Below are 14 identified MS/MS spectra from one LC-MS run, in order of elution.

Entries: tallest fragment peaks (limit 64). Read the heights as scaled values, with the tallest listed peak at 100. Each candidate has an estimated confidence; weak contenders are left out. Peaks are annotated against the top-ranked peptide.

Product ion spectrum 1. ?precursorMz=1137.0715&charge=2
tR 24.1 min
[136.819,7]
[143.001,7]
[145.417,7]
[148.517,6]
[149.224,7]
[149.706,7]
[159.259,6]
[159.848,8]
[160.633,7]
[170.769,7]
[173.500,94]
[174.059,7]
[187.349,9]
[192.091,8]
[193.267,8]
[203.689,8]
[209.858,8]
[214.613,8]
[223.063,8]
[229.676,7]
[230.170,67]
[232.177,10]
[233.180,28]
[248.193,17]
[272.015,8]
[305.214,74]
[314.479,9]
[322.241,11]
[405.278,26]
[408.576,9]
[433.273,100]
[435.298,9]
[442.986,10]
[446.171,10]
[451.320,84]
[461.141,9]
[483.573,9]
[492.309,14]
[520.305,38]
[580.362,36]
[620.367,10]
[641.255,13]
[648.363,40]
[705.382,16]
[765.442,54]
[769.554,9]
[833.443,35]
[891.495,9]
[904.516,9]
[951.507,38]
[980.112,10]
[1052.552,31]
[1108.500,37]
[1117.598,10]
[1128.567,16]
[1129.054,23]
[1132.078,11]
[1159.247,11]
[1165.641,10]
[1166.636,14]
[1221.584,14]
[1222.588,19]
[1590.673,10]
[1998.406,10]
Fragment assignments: {"451.320": "y1 +K(tmtpro)", "580.362": "y2 +E", "765.442": "y4 +GQ", "951.507": "y6 +GE", "1052.552": "y7 +T", "1165.641": "y8 +L", "433.273": "b1 +(tmtpro)-Q", "520.305": "b2 +S", "648.363": "b3 +Q", "705.382": "b4 +G", "833.443": "b5 +Q", "1108.500": "b7 +C(cam)D", "1221.584": "b8 +L", "405.278": "a1", "492.309": "a2", "620.367": "a3", "461.141": "GQC(cam)D internal", "305.214": "tag ion", "1166.636": "y8 13C", "1222.588": "b8 13C"}
Interpretation: (tmtpro)-QSQGQC(cam)DLTGEGQEK(tmtpro)
Chance of being right: 0.99

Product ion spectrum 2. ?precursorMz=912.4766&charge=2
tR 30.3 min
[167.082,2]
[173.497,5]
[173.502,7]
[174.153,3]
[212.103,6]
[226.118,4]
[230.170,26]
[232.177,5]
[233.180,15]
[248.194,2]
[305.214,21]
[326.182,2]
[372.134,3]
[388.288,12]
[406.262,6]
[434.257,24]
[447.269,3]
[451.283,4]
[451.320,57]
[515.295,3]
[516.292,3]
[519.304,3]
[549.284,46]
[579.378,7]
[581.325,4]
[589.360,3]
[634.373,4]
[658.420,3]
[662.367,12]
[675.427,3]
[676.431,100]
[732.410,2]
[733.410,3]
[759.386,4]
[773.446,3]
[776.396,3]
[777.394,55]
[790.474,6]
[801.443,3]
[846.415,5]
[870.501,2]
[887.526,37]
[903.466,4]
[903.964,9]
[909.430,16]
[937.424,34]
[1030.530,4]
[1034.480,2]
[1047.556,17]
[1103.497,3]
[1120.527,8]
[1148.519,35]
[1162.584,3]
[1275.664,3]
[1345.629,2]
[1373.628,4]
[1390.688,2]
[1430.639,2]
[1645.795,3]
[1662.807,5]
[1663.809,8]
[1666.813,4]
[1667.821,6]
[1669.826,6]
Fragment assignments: {"451.320": "y1 +K(tmtpro)", "579.378": "y2 +Q", "676.431": "y3 +P", "790.474": "y4 +N", "887.526": "y5 +P", "1047.556": "y6 +C(cam)", "1162.584": "y7 +D", "1275.664": "y8 +L", "1390.688": "y9 +D", "434.257": "b1 +(tmtpro)-E", "549.284": "b2 +D", "662.367": "b3 +L", "777.394": "b4 +D", "937.424": "b5 +C(cam)", "1034.480": "b6 +P", "1148.519": "b7 +N", "1373.628": "b9 +PQ", "658.420": "y3-H2O", "773.446": "y4-NH3", "870.501": "y5-NH3", "1030.530": "y6-NH3", "759.386": "b4-H2O", "406.262": "a1", "634.373": "a3", "909.430": "a5", "1120.527": "a7", "1345.629": "a9", "903.466": "p-H2O²⁺", "903.964": "p-NH3²⁺", "212.103": "PN internal", "226.118": "PQ internal", "372.134": "C(cam)PN internal", "305.214": "tag ion"}
Interpretation: (tmtpro)-EDLDC(cam)PNPQK(tmtpro)
Chance of being right: 0.99

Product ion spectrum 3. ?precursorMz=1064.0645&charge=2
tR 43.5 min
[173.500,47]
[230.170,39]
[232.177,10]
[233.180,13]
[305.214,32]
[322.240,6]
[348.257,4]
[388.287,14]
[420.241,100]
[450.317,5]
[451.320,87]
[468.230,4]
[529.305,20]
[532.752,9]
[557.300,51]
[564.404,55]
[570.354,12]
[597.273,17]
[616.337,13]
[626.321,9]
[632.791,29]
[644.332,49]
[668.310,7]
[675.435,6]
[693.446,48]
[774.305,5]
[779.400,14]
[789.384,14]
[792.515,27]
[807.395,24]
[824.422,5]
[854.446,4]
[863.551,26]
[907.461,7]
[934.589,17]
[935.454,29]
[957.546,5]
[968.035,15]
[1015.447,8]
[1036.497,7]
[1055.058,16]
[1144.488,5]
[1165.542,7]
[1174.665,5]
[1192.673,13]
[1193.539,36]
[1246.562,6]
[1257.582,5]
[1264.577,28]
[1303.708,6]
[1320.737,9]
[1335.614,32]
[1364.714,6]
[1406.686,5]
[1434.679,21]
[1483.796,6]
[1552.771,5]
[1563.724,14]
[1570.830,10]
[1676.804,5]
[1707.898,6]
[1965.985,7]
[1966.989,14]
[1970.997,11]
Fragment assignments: {"451.320": "y1 +K(tmtpro)", "564.404": "y2 +L", "693.446": "y3 +E", "792.515": "y4 +V", "863.551": "y5 +A", "934.589": "y6 +A", "1192.673": "y8 +EE", "1320.737": "y9 +Q", "1483.796": "y10 +Y", "1570.830": "y11 +S", "1707.898": "y12 +H", "854.446": "y12²⁺", "420.241": "b1 +(tmtpro)-D", "557.300": "b2 +H", "644.332": "b3 +S", "807.395": "b4 +Y", "935.454": "b5 +Q", "532.752": "b6²⁺ +E", "1193.539": "b7 +E", "597.273": "b7²⁺", "1264.577": "b8 +A", "632.791": "b8²⁺", "1335.614": "b9 +A", "668.310": "b9²⁺", "1434.679": "b10 +V", "1563.724": "b11 +E", "1676.804": "b12 +L", "675.435": "y3-H2O", "1174.665": "y8-H2O", "1303.708": "y9-NH3", "626.321": "b3-H2O", "789.384": "b4-H2O", "1246.562": "b8-H2O", "529.305": "a2", "616.337": "a3", "779.400": "a4", "907.461": "a5", "1165.542": "a7", "1406.686": "a10", "1055.058": "p-H2O²⁺", "305.214": "tag ion"}
Interpretation: (tmtpro)-DHSYQEEAAVELK(tmtpro)
Chance of being right: 0.99

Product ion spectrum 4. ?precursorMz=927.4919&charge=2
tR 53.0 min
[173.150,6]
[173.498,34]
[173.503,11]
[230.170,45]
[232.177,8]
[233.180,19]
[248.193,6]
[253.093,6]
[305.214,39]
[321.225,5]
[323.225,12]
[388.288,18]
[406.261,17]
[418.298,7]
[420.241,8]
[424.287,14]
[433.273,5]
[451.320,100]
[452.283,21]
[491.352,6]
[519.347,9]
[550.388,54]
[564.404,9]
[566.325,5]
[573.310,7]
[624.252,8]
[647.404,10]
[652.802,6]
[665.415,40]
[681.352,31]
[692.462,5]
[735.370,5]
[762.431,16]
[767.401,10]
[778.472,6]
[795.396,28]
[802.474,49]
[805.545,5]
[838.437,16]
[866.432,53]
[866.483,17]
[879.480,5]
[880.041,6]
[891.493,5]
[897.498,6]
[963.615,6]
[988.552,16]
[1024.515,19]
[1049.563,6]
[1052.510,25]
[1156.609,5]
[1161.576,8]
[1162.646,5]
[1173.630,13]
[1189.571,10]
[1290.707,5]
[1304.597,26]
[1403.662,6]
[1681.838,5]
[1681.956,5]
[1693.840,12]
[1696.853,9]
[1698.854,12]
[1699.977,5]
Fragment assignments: {"451.320": "y1 +K(tmtpro)", "550.388": "y2 +V", "665.415": "y3 +D", "802.474": "y4 +H", "988.552": "y5 +W", "1173.630": "y7 +NA", "452.283": "b1 +(tmtpro)-F", "566.325": "b2 +N", "681.352": "b3 +D", "795.396": "b4 +N", "866.432": "b5 +A", "1052.510": "b6 +W", "1189.571": "b7 +H", "1304.597": "b8 +D", "652.802": "b8²⁺", "1403.662": "b9 +V", "647.404": "y3-H2O", "1156.609": "y7-NH3", "424.287": "a1", "767.401": "a4", "838.437": "a5", "1024.515": "a6", "1161.576": "a7", "253.093": "HD internal", "305.214": "tag ion"}
Interpretation: (tmtpro)-FNDNAWHDVK(tmtpro)
Chance of being right: 0.99

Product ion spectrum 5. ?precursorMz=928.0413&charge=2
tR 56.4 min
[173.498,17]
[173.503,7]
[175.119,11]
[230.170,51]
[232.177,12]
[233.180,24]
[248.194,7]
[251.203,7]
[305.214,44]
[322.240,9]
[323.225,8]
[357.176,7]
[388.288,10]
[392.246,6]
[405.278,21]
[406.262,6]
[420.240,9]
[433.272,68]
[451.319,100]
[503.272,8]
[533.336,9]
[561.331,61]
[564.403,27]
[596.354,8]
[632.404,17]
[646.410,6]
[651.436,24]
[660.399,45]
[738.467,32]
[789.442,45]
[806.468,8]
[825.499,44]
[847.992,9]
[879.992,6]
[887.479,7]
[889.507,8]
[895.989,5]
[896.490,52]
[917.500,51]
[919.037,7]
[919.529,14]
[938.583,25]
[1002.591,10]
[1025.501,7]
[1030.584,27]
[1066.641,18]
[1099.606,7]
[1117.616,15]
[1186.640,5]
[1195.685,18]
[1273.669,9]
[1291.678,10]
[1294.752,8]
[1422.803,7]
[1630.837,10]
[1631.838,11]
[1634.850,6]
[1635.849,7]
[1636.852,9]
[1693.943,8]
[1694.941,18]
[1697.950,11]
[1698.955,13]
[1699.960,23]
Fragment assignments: {"451.319": "y1 +K(tmtpro)", "564.403": "y2 +L", "651.436": "y3 +S", "738.467": "y4 +S", "825.499": "y5 +S", "938.583": "y6 +L", "1066.641": "y7 +Q", "1195.685": "y8 +E", "1294.752": "y9 +V", "1422.803": "y10 +Q", "433.272": "b1 +(tmtpro)-Q", "561.331": "b2 +Q", "660.399": "b3 +V", "789.442": "b4 +E", "917.500": "b5 +Q", "1030.584": "b6 +L", "1117.616": "b7 +S", "1291.678": "b9 +SS", "1099.606": "b7-H2O", "1186.640": "b8-H2O", "1273.669": "b9-H2O", "405.278": "a1", "533.336": "a2", "632.404": "a3", "889.507": "a5", "1002.591": "a6", "919.037": "p-H2O²⁺", "919.529": "p-NH3²⁺", "357.176": "QVE internal", "305.214": "tag ion"}
Interpretation: (tmtpro)-QQVEQLSSSLK(tmtpro)
Chance of being right: 0.99

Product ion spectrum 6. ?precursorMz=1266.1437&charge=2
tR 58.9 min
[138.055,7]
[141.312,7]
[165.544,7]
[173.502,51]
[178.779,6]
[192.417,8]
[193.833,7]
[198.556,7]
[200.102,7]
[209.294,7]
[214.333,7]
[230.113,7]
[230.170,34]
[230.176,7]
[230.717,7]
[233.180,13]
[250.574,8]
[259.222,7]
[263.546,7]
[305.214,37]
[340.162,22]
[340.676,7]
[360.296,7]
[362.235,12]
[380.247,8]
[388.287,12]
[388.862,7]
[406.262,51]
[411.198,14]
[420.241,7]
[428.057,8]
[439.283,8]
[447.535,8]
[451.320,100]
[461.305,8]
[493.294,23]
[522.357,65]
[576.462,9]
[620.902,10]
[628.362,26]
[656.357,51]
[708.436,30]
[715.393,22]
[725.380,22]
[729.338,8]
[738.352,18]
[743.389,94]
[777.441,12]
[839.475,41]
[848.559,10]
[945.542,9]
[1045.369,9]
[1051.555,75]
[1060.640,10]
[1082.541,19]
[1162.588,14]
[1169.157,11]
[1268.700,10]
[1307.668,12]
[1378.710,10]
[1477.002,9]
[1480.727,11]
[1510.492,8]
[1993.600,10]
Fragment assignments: {"451.320": "y1 +K(tmtpro)", "522.357": "y2 +A", "708.436": "y3 +W", "839.475": "y4 +M", "1051.555": "y6 +PD", "1307.668": "y9 +GAQ", "1378.710": "y10 +A", "725.380": "y11²⁺ +A", "406.262": "b1 +(tmtpro)-T", "493.294": "b2 +S", "656.357": "b3 +Y", "743.389": "b4 +S", "1082.541": "b8", "1480.727": "b13", "1162.588": "y7-NH3", "628.362": "a3", "715.393": "a4", "200.102": "QA internal", "340.162": "PGGQ internal", "411.198": "PGGQA internal", "305.214": "tag ion"}
Interpretation: (tmtpro)-TSYSPGGQAAGAQPDMWAK(tmtpro)
Chance of being right: 0.99

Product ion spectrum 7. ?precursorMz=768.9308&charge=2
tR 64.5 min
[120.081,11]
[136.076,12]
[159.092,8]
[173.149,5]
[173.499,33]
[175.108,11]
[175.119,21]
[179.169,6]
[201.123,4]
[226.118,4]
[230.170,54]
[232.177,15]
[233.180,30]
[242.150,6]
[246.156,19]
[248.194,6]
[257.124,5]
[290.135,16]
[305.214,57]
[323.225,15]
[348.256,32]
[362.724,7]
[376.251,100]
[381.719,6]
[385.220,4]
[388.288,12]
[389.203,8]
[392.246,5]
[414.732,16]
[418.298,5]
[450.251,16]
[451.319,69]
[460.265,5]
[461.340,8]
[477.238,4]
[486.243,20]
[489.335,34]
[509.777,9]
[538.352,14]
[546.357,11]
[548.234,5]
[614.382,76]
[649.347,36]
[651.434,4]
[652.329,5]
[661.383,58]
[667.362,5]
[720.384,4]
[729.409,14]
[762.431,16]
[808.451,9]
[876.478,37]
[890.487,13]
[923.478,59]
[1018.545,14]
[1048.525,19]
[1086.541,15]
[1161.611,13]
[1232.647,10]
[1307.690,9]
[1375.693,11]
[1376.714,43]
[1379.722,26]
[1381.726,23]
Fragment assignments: {"451.319": "y1 +K(tmtpro)", "614.382": "y2 +Y", "729.409": "y3 +D", "876.478": "y4 +F", "1048.525": "y6 +GD", "1161.611": "y7 +L", "376.251": "b1 +(tmtpro)-A", "489.335": "b2 +L", "546.357": "b3 +G", "661.383": "b4 +D", "808.451": "b5 +F", "923.478": "b6 +D", "1086.541": "b7 +Y", "348.256": "a1", "461.340": "a2", "120.081": "imm(F)", "136.076": "imm(Y)", "305.214": "tag ion"}
Interpretation: (tmtpro)-ALGDFDYK(tmtpro)
Chance of being right: 0.99

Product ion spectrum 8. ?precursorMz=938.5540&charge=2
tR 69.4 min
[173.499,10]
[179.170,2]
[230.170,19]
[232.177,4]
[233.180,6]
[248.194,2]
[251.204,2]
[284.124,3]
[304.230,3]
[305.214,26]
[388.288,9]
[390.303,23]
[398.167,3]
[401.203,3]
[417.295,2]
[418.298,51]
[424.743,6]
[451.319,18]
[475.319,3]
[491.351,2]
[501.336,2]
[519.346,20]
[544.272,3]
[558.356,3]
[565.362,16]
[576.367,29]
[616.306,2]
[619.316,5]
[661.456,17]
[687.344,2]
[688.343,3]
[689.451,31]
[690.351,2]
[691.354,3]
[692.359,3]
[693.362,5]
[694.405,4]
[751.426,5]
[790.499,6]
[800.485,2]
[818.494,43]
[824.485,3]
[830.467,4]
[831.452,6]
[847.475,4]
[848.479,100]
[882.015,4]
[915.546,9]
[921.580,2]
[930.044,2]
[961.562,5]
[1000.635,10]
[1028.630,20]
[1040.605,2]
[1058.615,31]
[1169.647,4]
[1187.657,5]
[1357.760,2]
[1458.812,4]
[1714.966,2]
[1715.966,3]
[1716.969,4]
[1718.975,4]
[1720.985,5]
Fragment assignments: {"451.319": "y1 +K(tmtpro)", "565.362": "y2 +N", "694.405": "y3 +E", "751.426": "y4 +G", "848.479": "y5 +P", "961.562": "y6 +L", "1058.615": "y7 +P", "1187.657": "y8 +E", "1357.760": "y10 +GI", "1458.812": "y11 +T", "418.298": "b1 +(tmtpro)-I", "519.346": "b2 +T", "576.367": "b3 +G", "689.451": "b4 +I", "818.494": "b5 +E", "915.546": "b6 +P", "1028.630": "b7 +L", "830.467": "y5-H2O", "831.452": "y5-NH3", "1040.605": "y7-H2O", "1169.647": "y8-H2O", "501.336": "b2-H2O", "558.356": "b3-H2O", "800.485": "b5-H2O", "390.303": "a1", "491.351": "a2", "661.456": "a4", "790.499": "a5", "1000.635": "a7", "930.044": "p-NH3²⁺", "284.124": "PGE internal", "398.167": "PGEN internal", "401.203": "TGIE internal", "305.214": "tag ion"}
Interpretation: (tmtpro)-ITGIEPLPGENK(tmtpro)
Chance of being right: 0.99

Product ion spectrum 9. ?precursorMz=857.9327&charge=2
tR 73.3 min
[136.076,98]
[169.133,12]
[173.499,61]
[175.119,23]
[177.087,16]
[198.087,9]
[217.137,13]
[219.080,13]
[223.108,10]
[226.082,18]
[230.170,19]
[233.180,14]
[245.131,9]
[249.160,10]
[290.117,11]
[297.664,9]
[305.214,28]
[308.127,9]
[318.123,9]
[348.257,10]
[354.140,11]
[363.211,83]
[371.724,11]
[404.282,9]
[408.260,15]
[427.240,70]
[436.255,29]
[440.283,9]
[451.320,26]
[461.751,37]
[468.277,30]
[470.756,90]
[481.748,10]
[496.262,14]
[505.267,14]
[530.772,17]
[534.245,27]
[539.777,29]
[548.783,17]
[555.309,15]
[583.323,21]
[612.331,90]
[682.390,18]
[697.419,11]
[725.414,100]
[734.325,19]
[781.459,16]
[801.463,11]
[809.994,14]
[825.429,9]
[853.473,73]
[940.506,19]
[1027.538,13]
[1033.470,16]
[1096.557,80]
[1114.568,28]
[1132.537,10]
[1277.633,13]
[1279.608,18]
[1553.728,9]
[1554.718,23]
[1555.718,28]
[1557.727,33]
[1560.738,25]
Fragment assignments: {"175.119": "y1 +R", "534.245": "y5", "734.325": "y7 +AE", "1033.470": "y10 +VAE", "1132.537": "y11 +V", "1279.608": "y12 +F", "436.255": "b1 +(tmtpro)-M", "583.323": "b2 +F", "682.390": "b3 +V", "781.459": "b4 +V", "318.123": "y2-NH3", "408.260": "a1", "305.214": "tag ion"}
Interpretation: (tmtpro)-MFVVAEAEAGAC(cam)R
Chance of being right: 0.90

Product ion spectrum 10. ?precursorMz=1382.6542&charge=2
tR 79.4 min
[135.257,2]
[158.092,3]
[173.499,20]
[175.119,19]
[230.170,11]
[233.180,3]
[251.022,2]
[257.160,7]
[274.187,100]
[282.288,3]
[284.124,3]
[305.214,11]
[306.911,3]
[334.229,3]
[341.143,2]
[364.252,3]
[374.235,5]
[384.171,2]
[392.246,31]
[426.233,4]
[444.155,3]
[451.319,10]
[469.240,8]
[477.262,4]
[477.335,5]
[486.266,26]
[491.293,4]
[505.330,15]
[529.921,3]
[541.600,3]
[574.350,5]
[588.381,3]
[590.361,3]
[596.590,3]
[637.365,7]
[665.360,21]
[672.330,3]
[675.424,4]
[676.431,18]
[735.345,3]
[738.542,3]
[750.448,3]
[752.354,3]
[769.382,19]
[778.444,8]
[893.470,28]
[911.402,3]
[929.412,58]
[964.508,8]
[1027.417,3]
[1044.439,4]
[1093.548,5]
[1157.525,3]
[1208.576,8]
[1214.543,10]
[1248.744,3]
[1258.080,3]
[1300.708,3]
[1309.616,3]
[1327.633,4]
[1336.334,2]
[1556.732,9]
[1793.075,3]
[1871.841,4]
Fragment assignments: {"175.119": "y1 +R", "274.187": "y2 +V", "486.266": "y4 +PD", "672.330": "y6 +GE", "769.382": "y7 +P", "929.412": "y8 +C(cam)", "1044.439": "y9 +D", "1157.525": "y10 +L", "1214.543": "y11 +G", "1327.633": "y12 +L", "1556.732": "y14 +TQ", "1871.841": "y17 +AED", "392.246": "b1 +(tmtpro)-S", "505.330": "b2 +L", "665.360": "b3 +C(cam)", "778.444": "b4 +L", "893.470": "b5 +D", "964.508": "b6 +A", "1093.548": "b7 +E", "1208.576": "b8 +D", "1309.616": "b9 +T", "158.092": "y1-NH3", "257.160": "y2-NH3", "469.240": "y4-NH3", "752.354": "y7-NH3", "911.402": "y8-H2O", "1027.417": "y9-NH3", "364.252": "a1", "477.335": "a2", "637.365": "a3", "750.448": "a4", "284.124": "PGE internal", "444.155": "C(cam)PGE internal", "305.214": "tag ion"}
Interpretation: (tmtpro)-SLC(cam)LDAEDTQLGLDC(cam)PGEPDVR
Chance of being right: 0.99

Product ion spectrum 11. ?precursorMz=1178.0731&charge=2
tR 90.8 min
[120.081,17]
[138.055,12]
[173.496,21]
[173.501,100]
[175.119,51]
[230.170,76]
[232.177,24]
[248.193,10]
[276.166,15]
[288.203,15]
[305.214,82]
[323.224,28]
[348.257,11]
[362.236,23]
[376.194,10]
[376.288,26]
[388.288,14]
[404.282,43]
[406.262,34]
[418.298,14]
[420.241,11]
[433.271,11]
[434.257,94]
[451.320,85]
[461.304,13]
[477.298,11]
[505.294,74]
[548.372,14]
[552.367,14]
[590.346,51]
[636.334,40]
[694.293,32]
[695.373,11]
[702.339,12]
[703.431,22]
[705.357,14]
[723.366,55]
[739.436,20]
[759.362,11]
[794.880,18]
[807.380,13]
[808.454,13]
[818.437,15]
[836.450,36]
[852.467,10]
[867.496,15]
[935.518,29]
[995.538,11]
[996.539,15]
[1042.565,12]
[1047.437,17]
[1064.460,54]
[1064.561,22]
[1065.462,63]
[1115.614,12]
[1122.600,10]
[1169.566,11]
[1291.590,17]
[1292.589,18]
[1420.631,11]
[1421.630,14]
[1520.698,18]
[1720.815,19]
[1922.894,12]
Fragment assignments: {"175.119": "y1 +R", "376.194": "y3 +SN", "694.293": "y6 +SC(cam)A", "807.380": "y7 +I", "1064.460": "y9 +PC(cam)", "1291.590": "y11 +NL", "1420.631": "y12 +E", "434.257": "b1 +(tmtpro)-E", "505.294": "b2 +A", "636.334": "b3 +M", "723.366": "b4 +S", "836.450": "b5 +L", "935.518": "b6 +V", "1064.561": "b7 +E", "1047.437": "y9-NH3", "705.357": "b4-H2O", "818.437": "b5-H2O", "406.262": "a1", "477.298": "a2", "695.373": "a4", "808.454": "a5", "1169.566": "p-NH3²⁺", "305.214": "tag ion", "1065.462": "y9 13C", "1292.589": "y11 13C", "1421.630": "y12 13C"}
Interpretation: (tmtpro)-EAMSLVENLPC(cam)ISC(cam)ASNR
Chance of being right: 0.99

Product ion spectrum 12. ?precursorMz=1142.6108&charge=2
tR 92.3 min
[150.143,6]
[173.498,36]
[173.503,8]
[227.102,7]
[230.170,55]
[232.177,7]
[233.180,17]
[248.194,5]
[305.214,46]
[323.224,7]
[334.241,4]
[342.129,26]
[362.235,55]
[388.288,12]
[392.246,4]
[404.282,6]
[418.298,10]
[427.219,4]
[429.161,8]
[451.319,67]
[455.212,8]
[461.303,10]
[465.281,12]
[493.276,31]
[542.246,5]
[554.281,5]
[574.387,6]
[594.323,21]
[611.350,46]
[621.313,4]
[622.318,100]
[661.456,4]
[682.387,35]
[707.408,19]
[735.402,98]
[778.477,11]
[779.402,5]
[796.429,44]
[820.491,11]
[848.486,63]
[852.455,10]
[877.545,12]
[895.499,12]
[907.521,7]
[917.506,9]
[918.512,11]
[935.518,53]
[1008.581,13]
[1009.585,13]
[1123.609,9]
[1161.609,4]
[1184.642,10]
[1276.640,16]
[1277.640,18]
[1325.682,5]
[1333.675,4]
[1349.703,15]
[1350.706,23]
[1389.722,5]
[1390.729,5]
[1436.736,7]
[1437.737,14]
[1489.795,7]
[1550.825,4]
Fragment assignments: {"451.319": "y1 +K(tmtpro)", "611.350": "y2 +C(cam)", "682.387": "y3 +A", "796.429": "y4 +N", "895.499": "y5 +V", "1008.581": "y6 +L", "1123.609": "y7 +D", "1349.703": "y9 +PE", "1436.736": "y10 +S", "362.235": "b1 +(tmtpro)-G", "493.276": "b2 +M", "622.318": "b3 +E", "735.402": "b4 +L", "848.486": "b5 +L", "935.518": "b6 +S", "1161.609": "b8 +PE", "1276.640": "b9 +D", "1389.722": "b10 +L", "779.402": "y4-NH3", "917.506": "b6-H2O", "334.241": "a1", "465.281": "a2", "594.323": "a3", "707.408": "a4", "820.491": "a5", "907.521": "a6", "227.102": "PE internal", "342.129": "PED internal", "427.219": "LSPE internal", "429.161": "SPED internal", "455.212": "PEDL internal", "554.281": "PEDLV internal", "305.214": "tag ion", "918.512": "b6-H2O 13C", "1009.585": "y6 13C", "1277.640": "b9 13C", "1350.706": "y9 13C", "1390.729": "b10 13C"}
Interpretation: (tmtpro)-GMELLSPEDLVNAC(cam)K(tmtpro)
Chance of being right: 0.99

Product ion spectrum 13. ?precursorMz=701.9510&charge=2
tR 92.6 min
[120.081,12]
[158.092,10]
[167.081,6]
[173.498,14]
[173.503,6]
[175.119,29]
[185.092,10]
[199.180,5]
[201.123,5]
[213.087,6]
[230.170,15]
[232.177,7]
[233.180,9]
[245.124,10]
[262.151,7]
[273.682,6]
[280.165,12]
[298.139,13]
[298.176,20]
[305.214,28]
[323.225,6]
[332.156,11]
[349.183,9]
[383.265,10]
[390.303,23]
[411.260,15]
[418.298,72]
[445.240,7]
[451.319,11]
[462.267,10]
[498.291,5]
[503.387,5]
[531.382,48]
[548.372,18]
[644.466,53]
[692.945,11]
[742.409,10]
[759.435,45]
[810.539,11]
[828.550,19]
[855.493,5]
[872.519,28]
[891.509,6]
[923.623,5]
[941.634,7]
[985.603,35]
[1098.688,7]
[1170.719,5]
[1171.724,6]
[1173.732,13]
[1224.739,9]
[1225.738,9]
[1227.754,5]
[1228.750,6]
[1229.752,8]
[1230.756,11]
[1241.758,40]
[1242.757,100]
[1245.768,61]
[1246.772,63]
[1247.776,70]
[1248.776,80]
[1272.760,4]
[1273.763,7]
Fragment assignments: {"175.119": "y1 +R", "262.151": "y2 +S", "349.183": "y3 +S", "462.267": "y4 +I", "759.435": "y7 +PSI", "872.519": "y8 +L", "985.603": "y9 +I", "418.298": "b1 +(tmtpro)-L", "531.382": "b2 +I", "644.466": "b3 +L", "828.550": "b5 +PS", "941.634": "b6 +I", "158.092": "y1-NH3", "245.124": "y2-NH3", "332.156": "y3-NH3", "445.240": "y4-NH3", "742.409": "y7-NH3", "855.493": "y8-NH3", "810.539": "b5-H2O", "923.623": "b6-H2O", "390.303": "a1", "503.387": "a2", "692.945": "p-H2O²⁺", "280.165": "LPS-H2O internal", "298.176": "LPS internal", "411.260": "ILPS internal", "498.291": "PSIIS internal", "305.214": "tag ion"}
Interpretation: (tmtpro)-LILPSIISSR
Chance of being right: 0.99

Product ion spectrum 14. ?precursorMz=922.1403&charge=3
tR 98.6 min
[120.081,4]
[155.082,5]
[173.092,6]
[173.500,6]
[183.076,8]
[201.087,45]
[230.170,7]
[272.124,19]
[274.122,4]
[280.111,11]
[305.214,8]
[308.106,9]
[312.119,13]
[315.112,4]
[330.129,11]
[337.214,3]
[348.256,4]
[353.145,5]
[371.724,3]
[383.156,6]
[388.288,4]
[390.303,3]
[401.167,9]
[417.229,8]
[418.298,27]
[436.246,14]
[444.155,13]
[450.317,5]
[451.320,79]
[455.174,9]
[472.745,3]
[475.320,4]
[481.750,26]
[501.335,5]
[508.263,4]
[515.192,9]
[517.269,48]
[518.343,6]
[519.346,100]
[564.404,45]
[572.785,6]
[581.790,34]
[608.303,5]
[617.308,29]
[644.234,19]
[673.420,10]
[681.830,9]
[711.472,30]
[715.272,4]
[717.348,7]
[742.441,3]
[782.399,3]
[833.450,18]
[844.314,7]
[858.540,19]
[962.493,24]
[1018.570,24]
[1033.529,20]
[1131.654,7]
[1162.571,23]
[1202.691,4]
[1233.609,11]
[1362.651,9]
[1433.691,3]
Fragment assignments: {"451.320": "y1 +K(tmtpro)", "564.404": "y2 +I", "711.472": "y3 +F", "858.540": "y4 +F", "1018.570": "y5 +C(cam)", "1131.654": "y6 +I", "1202.691": "y7 +A", "418.298": "b1 +(tmtpro)-L", "519.346": "b2 +T", "673.420": "b4 +PG", "833.450": "b5 +C(cam)", "962.493": "b6 +E", "1033.529": "b7 +A", "1162.571": "b8 +E", "1233.609": "b9 +A", "1362.651": "b10 +E", "1433.691": "b11 +A", "501.335": "b2-H2O", "390.303": "a1", "155.082": "PG internal", "173.092": "EA-CO internal", "183.076": "EA-H2O internal", "201.087": "EA internal", "272.124": "AEA internal", "274.122": "IC(cam) internal", "280.111": "C(cam)F-CO internal", "308.106": "C(cam)F internal", "312.119": "EAE-H2O internal", "315.112": "PGC(cam) internal", "330.129": "EAE internal", "401.167": "EAEA internal", "444.155": "PGC(cam)E internal", "455.174": "C(cam)FF internal", "515.192": "PGC(cam)EA internal", "644.234": "PGC(cam)EAE internal", "120.081": "imm(F)", "305.214": "tag ion"}
Interpretation: (tmtpro)-LTPGC(cam)EAEAEAEAIC(cam)FFIK(tmtpro)
Chance of being right: 0.99

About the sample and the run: Origin (species): Rattus norvegicus. Brain proteomes of two parental rat strains and 29 HXB/BXH recombinant inbred strains were profiled by TMT-based proteomics to map genetic regulation of protein expression. Runs are fractions of pooled TMT-labelled samples, so individual strains are mixed within each run. Sample conditions: material: whole brain. The proteins underwent trypsin digestion. These are HCD spectra acquired on Orbitrap Fusion.